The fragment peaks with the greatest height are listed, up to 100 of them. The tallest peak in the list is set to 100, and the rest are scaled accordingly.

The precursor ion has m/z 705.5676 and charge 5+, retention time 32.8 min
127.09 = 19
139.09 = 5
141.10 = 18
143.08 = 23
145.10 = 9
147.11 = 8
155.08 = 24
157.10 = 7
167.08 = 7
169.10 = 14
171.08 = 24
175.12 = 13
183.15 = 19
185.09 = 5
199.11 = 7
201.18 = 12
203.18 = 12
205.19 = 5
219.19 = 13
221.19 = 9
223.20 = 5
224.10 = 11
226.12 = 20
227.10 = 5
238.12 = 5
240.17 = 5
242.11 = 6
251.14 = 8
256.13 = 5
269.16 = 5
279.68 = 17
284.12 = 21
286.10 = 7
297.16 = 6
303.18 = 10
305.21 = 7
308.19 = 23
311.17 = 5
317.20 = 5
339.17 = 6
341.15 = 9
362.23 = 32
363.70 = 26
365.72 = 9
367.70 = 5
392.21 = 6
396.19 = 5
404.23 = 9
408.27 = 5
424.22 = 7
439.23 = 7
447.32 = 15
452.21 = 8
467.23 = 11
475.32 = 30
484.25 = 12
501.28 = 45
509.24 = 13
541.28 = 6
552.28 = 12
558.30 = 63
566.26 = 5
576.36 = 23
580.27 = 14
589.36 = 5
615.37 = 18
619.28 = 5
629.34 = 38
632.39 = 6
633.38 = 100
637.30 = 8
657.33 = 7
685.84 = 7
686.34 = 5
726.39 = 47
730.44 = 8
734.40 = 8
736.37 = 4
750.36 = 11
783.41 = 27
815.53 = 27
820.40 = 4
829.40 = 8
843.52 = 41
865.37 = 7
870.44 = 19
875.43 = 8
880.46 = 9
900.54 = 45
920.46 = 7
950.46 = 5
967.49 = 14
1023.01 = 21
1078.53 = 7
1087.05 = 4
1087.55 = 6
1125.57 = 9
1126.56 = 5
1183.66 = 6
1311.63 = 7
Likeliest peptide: (itraq8)-GLTGPIGP(ox)P(ox)GP(ox)AGAP(ox)GDK(itraq8)GETGPSGPAGPTGAR
Posterior probability: 55%
Peak annotations: 127.09 = int GP-CO, 141.10 = int PA-CO, 143.08 = int GP(ox)-CO, 155.08 = int GP, 157.10 = int P(ox)A-CO, 169.10 = int PA, 171.08 = int GP(ox), 175.12 = y1, 185.09 = int P(ox)A, 199.11 = int PT, 226.12 = int GPA, 238.12 = int TGP-H2O, 242.11 = int GP(ox)A, 251.14 = y5²⁺, 256.13 = int TGP, 284.12 = int GP(ox)P(ox), 286.10 = int P(ox)GD, 303.18 = y3, 339.17 = int PSGP, 341.15 = int GP(ox)P(ox)G, 362.23 = b1, 363.70 = y8²⁺, 392.21 = y9²⁺, 404.23 = y4, 424.22 = int PAGPT, 447.32 = a2, 467.23 = int PSGPAG, 475.32 = b2, 484.25 = y11²⁺, 501.28 = y5, 541.28 = y6-NH3, 558.30 = y6, 576.36 = b3, 615.37 = b4-H2O, 629.34 = y7, 633.38 = b4, 726.39 = y8, 730.44 = b5, 734.40 = int DK(itraq8)GE, 783.41 = y9, 815.53 = a6, 843.52 = b6, 870.44 = y10, 875.43 = y26³⁺, 900.54 = b7, 950.46 = y11-NH3, 967.49 = y11, 1125.57 = y13, 1183.66 = b10, 1311.63 = y15

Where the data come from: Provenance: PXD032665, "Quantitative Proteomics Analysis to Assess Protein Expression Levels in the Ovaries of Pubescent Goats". This one is from Capra hircus. Conditions of this sample: strain: Anhui white goat; material: ovary; itraq mix: prepubertal and pubertal ovaries. The proteins had been digested by trypsin. Instrument | Q Exactive HF.